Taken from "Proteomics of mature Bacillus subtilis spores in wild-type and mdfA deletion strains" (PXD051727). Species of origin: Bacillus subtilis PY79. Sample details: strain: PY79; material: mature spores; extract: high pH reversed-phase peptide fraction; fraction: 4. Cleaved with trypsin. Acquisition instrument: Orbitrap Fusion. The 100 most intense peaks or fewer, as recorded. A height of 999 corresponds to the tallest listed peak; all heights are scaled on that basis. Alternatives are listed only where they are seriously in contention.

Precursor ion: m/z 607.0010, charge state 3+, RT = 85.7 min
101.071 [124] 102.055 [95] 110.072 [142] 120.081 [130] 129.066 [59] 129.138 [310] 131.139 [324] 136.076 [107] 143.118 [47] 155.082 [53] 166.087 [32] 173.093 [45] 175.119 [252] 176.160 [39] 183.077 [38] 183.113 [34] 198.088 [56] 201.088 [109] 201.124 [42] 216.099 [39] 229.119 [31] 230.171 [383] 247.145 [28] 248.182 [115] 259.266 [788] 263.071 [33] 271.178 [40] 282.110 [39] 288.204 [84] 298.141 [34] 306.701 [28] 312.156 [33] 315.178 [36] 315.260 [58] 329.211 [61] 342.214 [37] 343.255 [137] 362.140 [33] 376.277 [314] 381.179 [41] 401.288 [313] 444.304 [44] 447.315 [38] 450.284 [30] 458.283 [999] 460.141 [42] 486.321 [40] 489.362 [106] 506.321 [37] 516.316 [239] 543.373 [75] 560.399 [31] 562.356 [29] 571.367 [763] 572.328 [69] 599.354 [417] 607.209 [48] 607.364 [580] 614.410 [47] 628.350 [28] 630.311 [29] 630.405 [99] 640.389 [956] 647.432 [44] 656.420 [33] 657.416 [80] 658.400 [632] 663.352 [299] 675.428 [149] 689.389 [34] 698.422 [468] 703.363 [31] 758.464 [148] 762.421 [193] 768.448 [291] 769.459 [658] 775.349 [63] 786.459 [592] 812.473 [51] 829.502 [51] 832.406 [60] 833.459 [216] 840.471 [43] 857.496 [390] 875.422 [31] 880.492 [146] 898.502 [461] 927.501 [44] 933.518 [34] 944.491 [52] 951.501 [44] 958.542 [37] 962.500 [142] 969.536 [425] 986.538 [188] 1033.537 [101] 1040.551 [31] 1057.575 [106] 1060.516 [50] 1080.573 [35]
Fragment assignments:
mz,ion
101.071,Imm-Q
102.055,Imm-E
129.138,reporter ion
131.139,reporter ion
173.093,int AE-CO
175.119,y1
183.077,int AE-H2O
183.113,int LS-H2O
198.088,int SQ-H2O
201.088,int AE
201.124,int LS
216.099,int SQ
229.119,int DL
230.171,tag ion
263.071,int M(ox)D
271.178,y2-NH3
288.204,y2
315.260,a1
343.255,b1
362.140,int VM(ox)D
401.288,y3
458.283,b2
516.316,y4
543.373,a3
571.367,b3
599.354,y5-CH4SO
630.405,a4
640.389,b4-H2O
658.400,b4
663.352,y5
698.422,y6-CH4SO
758.464,a5
762.421,y6
768.448,b5-H2O
769.459,y7-CH4SO
786.459,b5
829.502,a6
833.459,y7
840.471,b6-NH3
857.496,b6
898.502,y8-CH4SO
944.491,y8-H2O
958.542,a7
962.500,y8
969.536,y9-CH4SO
986.538,b7
1033.537,y9
1040.551,b8-NH3
1057.575,b8
ID: (tmt)-IDLSQAEAVM(ox)DLIR
Confidence in the match: very strong, 99%
Modified residues: a TMT 6/10/11-plex tag on the N-terminus and oxidation on M10 | Monoisotopic mass: 1817.9760 Da | Precursor error: +2.8 ppm | Explained intensity: 73% | Cleavages seen: 13 of 13 | Species: Bacillus subtilis | Measured neutral mass: 1817.981 Da